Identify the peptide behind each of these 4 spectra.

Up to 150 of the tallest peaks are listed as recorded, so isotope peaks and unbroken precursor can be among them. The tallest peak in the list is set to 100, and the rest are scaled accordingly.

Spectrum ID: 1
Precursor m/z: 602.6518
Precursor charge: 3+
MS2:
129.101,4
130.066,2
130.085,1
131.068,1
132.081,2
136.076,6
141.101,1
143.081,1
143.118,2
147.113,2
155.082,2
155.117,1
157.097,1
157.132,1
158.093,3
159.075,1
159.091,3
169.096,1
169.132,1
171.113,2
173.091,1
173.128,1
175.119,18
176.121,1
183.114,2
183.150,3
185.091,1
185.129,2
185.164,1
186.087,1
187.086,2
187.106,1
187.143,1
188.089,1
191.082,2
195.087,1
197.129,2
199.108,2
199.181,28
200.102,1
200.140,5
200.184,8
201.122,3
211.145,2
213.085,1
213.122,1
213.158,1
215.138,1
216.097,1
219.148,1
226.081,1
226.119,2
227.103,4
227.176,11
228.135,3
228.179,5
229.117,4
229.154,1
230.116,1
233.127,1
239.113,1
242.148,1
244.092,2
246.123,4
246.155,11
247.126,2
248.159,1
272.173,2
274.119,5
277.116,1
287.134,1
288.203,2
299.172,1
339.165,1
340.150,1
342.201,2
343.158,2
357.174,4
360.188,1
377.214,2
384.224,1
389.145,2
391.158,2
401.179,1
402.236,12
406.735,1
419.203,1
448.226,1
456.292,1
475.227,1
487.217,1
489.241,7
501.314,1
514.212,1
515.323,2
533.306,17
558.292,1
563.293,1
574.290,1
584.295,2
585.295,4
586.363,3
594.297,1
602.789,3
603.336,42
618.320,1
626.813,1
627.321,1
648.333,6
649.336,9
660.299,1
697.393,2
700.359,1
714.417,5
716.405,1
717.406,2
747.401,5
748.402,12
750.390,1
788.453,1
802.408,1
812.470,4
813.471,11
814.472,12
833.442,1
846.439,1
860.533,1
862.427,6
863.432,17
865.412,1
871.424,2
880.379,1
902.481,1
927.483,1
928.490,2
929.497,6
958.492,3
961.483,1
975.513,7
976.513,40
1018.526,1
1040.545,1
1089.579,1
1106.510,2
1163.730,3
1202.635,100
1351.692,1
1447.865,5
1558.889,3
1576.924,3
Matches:
1. ATNASSGAYGLVQALPGTK [0.90]
Modified residues: none | Monoisotopic mass: 1804.9319 Da | Matched intensity: 10% | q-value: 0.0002 | Organism: Streptomyces rimosus
What each peak is: 147.113 y1+, 248.159 y2+, 402.236 y4+, 515.323 y5+, 586.363 y6+, 714.417 y7+, 813.471 y8+, 173.091 b2+, 287.134 b3+, 660.299 b8+, 880.379 b10+, 129.101 y1-H2O+, 130.085 y1-NH3+, 384.224 y4-H2O+, 697.393 y7-NH3+, 155.082 b2-H2O+, 136.076 immonium Y

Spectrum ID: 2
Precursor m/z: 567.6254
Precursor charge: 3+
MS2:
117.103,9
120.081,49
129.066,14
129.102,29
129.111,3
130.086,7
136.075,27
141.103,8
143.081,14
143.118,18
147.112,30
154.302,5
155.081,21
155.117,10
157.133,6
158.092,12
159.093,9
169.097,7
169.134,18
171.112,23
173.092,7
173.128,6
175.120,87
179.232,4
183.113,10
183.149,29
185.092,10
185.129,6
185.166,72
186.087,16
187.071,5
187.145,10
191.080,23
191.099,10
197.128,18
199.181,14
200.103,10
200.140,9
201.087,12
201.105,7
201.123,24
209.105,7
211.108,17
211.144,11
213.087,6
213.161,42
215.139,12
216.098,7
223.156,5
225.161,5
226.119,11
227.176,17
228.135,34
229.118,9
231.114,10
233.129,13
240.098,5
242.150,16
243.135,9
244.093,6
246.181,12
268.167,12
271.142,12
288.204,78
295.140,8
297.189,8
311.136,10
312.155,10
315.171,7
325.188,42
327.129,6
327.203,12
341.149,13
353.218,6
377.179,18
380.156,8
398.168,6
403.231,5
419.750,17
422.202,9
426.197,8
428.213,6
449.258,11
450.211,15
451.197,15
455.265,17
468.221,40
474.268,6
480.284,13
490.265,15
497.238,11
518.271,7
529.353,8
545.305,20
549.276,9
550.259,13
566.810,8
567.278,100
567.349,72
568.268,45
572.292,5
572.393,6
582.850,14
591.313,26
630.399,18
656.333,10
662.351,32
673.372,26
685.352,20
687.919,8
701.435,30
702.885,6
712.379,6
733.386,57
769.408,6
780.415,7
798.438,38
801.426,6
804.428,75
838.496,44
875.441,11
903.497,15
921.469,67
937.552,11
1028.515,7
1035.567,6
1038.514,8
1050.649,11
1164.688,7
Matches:
1. LGIDQELMQQAADIR [0.90]
Modified residues: none | Monoisotopic mass: 1699.8563 Da | Matched intensity: 13% | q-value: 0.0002 | Organism: Streptomyces rimosus
What each peak is: 175.120 y1+, 288.204 y2+, 403.231 y3+, 474.268 y4+, 545.305 y5+, 673.372 y6+, 801.426 y7+, 171.112 b2+, 656.333 b6+, 769.408 b7+, 1028.515 b9+, 158.092 y1-NH3+, 143.118 a2+

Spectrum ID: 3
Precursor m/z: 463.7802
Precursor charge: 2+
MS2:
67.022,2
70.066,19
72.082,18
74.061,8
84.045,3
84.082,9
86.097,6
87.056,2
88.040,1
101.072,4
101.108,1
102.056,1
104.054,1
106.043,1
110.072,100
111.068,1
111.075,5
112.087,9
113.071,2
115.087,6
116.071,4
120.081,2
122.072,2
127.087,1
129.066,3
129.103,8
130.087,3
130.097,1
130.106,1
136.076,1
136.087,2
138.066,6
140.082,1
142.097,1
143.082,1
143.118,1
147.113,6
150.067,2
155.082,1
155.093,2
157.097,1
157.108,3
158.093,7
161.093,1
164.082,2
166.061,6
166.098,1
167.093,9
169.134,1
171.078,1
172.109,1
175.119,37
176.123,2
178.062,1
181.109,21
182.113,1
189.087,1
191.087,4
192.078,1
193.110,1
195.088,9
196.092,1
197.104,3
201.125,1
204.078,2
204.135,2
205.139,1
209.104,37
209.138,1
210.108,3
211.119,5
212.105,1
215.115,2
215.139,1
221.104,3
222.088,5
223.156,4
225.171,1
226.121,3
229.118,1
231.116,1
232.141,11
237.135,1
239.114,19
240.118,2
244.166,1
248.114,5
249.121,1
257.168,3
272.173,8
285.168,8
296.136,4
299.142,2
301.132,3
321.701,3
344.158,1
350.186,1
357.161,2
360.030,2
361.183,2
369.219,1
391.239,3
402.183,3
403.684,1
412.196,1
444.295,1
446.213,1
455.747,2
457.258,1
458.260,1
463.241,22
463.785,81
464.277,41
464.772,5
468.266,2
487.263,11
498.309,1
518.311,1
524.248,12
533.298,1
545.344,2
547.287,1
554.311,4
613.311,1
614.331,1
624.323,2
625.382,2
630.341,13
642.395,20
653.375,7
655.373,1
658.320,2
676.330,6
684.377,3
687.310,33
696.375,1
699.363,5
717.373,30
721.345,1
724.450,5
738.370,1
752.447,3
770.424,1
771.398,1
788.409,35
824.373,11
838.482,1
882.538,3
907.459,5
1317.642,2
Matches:
1. AGRPTAVVR [0.99]
Modified residues: none | Monoisotopic mass: 925.5457 Da | Matched intensity: 28% | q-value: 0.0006 | Organism: Streptomyces rimosus
What each peak is: 175.119 y1+, 444.295 y4+, 545.344 y5+, 642.395 y6+, 321.701 y6++, 129.066 b2+, 285.168 b3+, 554.311 b6+, 653.375 b7+, 752.447 b8+, 157.108 y1-H2O+, 158.093 y1-NH3+, 391.239 y7-NH3++, 101.072 a2+, 625.382 a7+, 724.450 a8+, 463.785 precursor++, 70.066 immonium P, 72.082 immonium V, 74.061 immonium T, 112.087 immonium R-NH3, 176.123 y1+ 13C

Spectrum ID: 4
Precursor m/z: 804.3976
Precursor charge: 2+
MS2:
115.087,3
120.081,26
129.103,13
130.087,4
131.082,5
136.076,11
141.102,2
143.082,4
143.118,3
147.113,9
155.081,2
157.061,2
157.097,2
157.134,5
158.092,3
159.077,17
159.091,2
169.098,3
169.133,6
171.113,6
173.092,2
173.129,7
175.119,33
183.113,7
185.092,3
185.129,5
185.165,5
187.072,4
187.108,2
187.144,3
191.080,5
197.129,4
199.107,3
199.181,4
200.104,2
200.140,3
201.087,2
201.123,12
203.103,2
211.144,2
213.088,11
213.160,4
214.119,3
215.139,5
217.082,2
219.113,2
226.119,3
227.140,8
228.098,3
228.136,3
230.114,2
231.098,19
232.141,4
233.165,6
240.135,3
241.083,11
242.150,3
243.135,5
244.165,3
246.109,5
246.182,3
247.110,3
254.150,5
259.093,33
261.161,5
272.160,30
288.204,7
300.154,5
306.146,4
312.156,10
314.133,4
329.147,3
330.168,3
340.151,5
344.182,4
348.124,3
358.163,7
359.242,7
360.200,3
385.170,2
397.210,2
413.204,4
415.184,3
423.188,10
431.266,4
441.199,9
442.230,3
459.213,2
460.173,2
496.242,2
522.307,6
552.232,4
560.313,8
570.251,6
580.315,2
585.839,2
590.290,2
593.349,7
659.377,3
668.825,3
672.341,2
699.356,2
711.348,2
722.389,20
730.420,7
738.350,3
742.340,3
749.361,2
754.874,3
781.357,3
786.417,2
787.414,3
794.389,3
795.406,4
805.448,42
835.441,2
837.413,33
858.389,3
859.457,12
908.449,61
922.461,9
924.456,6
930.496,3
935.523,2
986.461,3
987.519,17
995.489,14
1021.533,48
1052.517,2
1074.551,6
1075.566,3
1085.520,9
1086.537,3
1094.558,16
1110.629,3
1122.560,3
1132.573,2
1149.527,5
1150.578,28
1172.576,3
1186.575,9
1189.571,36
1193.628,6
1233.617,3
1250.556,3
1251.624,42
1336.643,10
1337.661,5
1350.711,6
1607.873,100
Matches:
1. TPSEVVASVYADVDR [0.90]
Modified residues: none | Monoisotopic mass: 1606.7839 Da | Matched intensity: 12% | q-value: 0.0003 | Organism: Streptomyces rimosus
What each peak is: 175.119 y1+, 738.350 y6+, 837.413 y7+, 924.456 y8+, 995.489 y9+, 1094.558 y10+, 1193.628 y11+, 199.107 b2+, 415.184 b4+, 158.092 y1-NH3+, 496.242 b5-H2O+, 1086.537 b11-H2O+, 171.113 a2+, 795.406 precursor-H2O++, 136.076 immonium Y

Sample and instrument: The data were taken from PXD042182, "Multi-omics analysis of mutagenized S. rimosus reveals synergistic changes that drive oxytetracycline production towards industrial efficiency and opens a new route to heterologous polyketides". Biological source: Streptomyces rimosus subsp. rimosus. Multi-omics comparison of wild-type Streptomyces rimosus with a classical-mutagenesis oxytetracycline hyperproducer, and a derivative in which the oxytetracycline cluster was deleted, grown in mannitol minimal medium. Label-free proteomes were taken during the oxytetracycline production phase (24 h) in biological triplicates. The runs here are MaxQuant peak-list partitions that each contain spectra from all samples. Proteolysis was carried out with trypsin. For these measurements the instrument was Q Exactive HF. Charge deconvolution was applied to those fragments whose charge was readable.